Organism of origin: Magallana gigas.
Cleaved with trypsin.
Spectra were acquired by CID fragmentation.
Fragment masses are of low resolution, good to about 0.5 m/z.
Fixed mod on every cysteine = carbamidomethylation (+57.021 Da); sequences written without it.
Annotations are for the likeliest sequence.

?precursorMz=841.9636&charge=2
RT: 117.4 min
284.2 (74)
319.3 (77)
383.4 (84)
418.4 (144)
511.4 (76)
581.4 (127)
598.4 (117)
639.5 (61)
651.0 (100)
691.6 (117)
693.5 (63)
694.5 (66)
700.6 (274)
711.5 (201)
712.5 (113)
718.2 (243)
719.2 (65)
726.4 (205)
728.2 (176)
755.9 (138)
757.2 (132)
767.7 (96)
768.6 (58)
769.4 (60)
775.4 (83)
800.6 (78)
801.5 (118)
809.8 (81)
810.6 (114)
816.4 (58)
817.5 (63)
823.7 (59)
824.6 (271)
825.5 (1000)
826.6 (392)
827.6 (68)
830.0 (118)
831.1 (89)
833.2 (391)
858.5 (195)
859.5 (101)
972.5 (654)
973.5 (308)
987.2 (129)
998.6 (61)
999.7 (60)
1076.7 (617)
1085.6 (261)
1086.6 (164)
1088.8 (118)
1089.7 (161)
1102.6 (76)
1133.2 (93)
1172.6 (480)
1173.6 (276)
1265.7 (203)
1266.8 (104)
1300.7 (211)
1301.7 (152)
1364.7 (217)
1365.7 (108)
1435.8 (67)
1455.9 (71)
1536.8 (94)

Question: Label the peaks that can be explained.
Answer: 319.3: y3, 418.4: y4, 825.5: y7, 972.5: y8, 1085.6: y9, 1172.6: y10, 1300.7: y11, 651.0: y11++, 700.6: y12++, 757.2: y13++, 284.2: b3, 383.4: b4, 511.4: b5, 598.4: b6, 711.5: b7, 858.5: b8, 1102.6: b10, 1265.7: b11, 1364.7: b12, 1435.8: b13, 1536.8: b14, 693.5: b7-H2O, 694.5: b7-NH3, 581.4: y5 or b6-NH3, 833.2: p-H2O++, 712.5: b7 isotope, 826.6: y7 isotope, 859.5: b8 isotope, 973.5: y8 isotope, 1086.6: y9 isotope, 1173.6: y10 isotope, 1266.8: b11 isotope, 1301.7: y11 isotope, 1365.7: b12 isotope

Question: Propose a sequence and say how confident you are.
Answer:
  GIIVQSLM[Oxidation]PFYVATK (very high)

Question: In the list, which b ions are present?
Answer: b3, b4, b5, b6, b7, b8, b10, b11, b12, b13 and b14.